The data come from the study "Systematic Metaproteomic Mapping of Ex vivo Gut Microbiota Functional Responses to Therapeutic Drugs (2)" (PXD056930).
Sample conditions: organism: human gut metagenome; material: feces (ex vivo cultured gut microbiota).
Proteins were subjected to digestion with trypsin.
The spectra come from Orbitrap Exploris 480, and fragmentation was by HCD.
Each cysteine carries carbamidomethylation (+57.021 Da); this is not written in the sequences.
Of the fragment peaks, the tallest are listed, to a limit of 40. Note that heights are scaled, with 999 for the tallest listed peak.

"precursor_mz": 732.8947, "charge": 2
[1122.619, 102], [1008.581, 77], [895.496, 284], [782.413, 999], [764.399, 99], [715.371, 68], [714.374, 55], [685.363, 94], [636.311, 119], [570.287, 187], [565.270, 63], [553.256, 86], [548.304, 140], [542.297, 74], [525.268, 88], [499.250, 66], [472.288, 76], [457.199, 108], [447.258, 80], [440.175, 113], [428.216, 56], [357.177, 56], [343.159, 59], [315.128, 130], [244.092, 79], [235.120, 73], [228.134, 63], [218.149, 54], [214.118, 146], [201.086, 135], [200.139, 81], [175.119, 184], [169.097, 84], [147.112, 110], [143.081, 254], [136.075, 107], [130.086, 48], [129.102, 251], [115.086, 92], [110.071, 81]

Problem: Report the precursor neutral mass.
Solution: Neutral mass: 1463.775 Da; formula: (m/z − 1.00728) × 2.

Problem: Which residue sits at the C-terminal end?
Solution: K (lysine).

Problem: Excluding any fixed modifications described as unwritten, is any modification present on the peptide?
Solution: Modifications to report: none.

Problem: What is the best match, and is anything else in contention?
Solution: AAAENIIPHTTGAAK
Assignment confidence: 0.99

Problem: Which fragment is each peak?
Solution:
y1	147.112
y2	218.149
y5	447.258
y6	548.304
y7	685.363
y8	782.413
y9	895.496
y10	1008.581
y11	1122.619
b2	143.081
b3	214.118
b4	343.159
b5	457.199
b6	570.287
y1-H2O	129.102
y1-NH3	130.086
y2-H2O	200.139
y8-H2O	764.399
b5-NH3	440.175
b6-NH3	553.256
a2	115.086
int(AE)	201.086
int(NI)	228.134
int(PH)	235.120
int(EN)	244.092
int(AEN)	315.128
int(ENI)	357.177
int(AENI)	428.216
int(PHTTGA)	565.270
imm. H	110.071

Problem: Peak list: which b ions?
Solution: b2, b3, b4, b5 and b6.